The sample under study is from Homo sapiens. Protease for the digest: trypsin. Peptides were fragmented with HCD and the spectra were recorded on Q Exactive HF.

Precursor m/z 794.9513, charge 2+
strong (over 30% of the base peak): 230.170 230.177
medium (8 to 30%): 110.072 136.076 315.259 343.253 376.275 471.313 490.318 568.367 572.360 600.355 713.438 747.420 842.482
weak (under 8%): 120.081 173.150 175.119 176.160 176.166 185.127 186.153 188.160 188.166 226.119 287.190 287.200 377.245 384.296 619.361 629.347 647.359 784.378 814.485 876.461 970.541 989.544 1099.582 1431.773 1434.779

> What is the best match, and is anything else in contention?
- (+229.16)-LQELEQENK(+229.16), probability 0.99

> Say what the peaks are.
230.170 whole tag; 343.253 b1; 600.355 b3; 315.259 a1; 471.313 b2; 376.275 y1; 842.482 b5; 572.360 a3; 490.318 y2; 713.438 b4; 747.420 y4; 619.361 y3; 970.541 b6; 1099.582 b7; 876.461 y5; 989.544 y6; 814.485 a5